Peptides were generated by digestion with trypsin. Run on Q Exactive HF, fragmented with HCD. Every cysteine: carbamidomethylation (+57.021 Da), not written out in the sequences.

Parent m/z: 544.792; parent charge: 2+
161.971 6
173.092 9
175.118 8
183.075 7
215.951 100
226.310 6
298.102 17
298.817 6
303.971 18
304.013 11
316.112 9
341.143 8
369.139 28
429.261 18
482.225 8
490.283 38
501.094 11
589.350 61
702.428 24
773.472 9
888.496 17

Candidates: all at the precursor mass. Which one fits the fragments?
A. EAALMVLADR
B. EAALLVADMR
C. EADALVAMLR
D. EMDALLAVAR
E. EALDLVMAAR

Option: C; peptide: EADALVAMLR. Series b and y, matched ions: 2 for A, 2 for B, 7 for C, 1 for D and 2 for E.

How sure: near certain
Peak identities:
ion	m/z
a2	173.092
y1	175.118
b2-H2O	183.075
b3-H2O	298.102
b3	316.112
b4-H2O	369.139
b5-H2O	482.225
y4	490.283
y5	589.350
y6	702.428
y7	773.472
y8	888.496